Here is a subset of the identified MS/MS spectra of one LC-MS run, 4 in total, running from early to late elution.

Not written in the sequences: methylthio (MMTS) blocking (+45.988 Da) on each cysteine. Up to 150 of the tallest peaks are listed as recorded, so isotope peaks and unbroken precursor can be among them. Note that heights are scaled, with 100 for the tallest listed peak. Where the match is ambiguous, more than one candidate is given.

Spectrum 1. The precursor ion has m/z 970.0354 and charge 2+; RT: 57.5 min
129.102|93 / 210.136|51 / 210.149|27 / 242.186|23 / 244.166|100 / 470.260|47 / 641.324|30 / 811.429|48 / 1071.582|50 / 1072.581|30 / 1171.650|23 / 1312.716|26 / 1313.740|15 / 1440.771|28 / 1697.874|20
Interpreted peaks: 244.17 y2; 470.26 y4; 641.32 y6; 811.43 y8; 1071.58 y10; 1312.72 y13; 1440.77 y15; 1697.87 y17; 242.19 b2; 129.10 y1-H2O; 1072.58 y10 isotope
Best match: LKEQGAAAVFIGIGNPEPK
Conf.: 90%
Mods: none; Chemical formula: C88H143N23O26; Stretches of unproven order: L1-K2, E3-Q4, G5-A6, A7-V9, F10-I11, G12-I13, G14-N15, P16-E17, P18-K19

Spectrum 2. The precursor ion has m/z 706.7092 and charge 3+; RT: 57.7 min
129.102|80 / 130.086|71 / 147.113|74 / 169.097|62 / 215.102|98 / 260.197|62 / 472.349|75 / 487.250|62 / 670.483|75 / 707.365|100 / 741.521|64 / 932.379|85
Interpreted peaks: 147.11 y1; 260.20 y2; 472.35 y4; 670.48 y6; 741.52 y7; 215.10 b2; 932.38 b8; 129.10 y1-H2O; 130.09 y1-NH3
Best match: VDEETKDDVSGTTAVVVLIK
Conf.: 90%
Mods: none; Chemical formula: C91H156N22O35; Stretches of unproven order: V1-D2, E3-D8, V9-T13, V17-L18

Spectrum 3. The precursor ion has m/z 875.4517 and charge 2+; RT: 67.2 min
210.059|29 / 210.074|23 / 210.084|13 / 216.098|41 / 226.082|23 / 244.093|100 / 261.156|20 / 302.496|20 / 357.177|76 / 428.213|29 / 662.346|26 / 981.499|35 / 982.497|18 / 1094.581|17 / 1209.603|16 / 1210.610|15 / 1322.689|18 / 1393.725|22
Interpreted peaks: 261.16 y2; 662.35 y6; 981.50 y9; 1094.58 y10; 1209.60 y11; 1322.69 y12; 1393.73 y13; 244.09 b2; 357.18 b3; 428.21 b4; 226.08 b2-H2O; 216.10 a2; 982.50 y9 isotope; 1210.61 y11 isotope
Best match: NEIALDIGYVSSNINK
Conf.: 99%
Mods: none; Chemical formula: C76H124N20O27; Stretches of unproven order: N1-E2, G8-V10, S11-I14, N15-K16

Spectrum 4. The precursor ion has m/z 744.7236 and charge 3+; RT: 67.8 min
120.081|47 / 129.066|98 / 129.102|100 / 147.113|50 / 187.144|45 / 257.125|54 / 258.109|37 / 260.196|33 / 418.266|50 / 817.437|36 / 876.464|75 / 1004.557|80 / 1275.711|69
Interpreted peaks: 147.11 y1; 260.20 y2; 418.27 y4; 876.46 y8; 1004.56 y9; 1275.71 y12; 129.07 b2; 257.13 b3; 129.10 y1-H2O; 258.11 internal QE
Best match: GAQETIDELSAIKLETDASLK
Conf.: 90%
Mods: none; Chemical formula: C95H162N24O37; Stretches of unproven order: G1-A2, E4-L9, S10-I12, L14-D17, A18-S19

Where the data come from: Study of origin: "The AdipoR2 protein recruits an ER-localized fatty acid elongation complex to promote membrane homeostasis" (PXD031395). Species in the dataset: Caenorhabditis elegans and Homo sapiens. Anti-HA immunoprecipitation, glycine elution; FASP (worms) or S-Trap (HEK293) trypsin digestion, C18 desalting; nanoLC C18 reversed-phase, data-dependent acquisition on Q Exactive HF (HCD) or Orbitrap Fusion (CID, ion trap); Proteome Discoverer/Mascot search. Sample conditions: material: whole worms; genotype: HA::PAQR-2 (endogenous tag); extract: anti-HA immunoprecipitate; method: Q Exactive HF, HCD. The protease here was trypsin. Fragmentation was done with HCD.